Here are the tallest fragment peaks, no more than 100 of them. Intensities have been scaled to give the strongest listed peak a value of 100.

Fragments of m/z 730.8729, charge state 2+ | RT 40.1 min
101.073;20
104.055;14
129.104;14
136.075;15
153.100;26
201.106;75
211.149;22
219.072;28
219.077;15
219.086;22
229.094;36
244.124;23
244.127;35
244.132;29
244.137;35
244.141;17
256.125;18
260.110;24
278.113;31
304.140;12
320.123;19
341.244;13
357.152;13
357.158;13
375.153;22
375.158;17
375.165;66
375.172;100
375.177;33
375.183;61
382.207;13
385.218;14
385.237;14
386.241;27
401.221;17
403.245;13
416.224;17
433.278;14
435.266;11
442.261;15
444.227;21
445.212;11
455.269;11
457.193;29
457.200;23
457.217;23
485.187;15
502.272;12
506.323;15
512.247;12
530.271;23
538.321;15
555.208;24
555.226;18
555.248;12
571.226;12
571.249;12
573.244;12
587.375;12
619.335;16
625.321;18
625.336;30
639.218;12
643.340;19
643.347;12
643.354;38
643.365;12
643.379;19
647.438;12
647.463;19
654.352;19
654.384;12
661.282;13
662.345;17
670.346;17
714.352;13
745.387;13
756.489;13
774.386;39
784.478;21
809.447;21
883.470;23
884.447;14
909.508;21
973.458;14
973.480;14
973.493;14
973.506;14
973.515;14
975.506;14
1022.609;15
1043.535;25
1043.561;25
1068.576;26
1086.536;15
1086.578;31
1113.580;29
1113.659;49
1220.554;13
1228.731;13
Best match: M(ox)ATPLLMQALPMGA
Estimated probability: 99%
Elemental formula: C63H109N15O18S3
Calculated monoisotopic mass: 1459.7237 Da
Error: +5.2 ppm
Protein match: HLA class II histocompatibility antigen gamma chain (CD74, P04233)
Position in protein: 109-122
Taxon: Homo sapiens
Measured neutral mass: 1459.731 Da
Assigned peaks:
101.073 → imm. Q
104.055 → imm. M
219.077 → b2
256.125 → b3-CH4SO
260.110 → y3-H2O
278.113 → y3
320.123 → b3
357.158 → y4-H2O
375.172 → y4
502.272 → a5
512.247 → b5-H2O
530.271 → b5
625.336 → b6-H2O
643.347 → b6
670.346 → y7-NH3
774.386 → b7
884.447 → b8-H2O
973.480 → b9
1068.576 → b10-H2O
1086.578 → b10

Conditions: Sample species: Homo sapiens. Sample details: run type: fraction series; strain: IHW09023; material: HLA-homozygous B lymphoblastoid cells; medium: RPMI with 15% fetal bovine serum and sodium pyruvate; extract: HLA-DQ-bound peptides (SPVL3 antibody affinity eluate); fraction: RP-HPLC fraction 26. No protease was used to prepare these peptides. Instrument = TripleTOF 5600.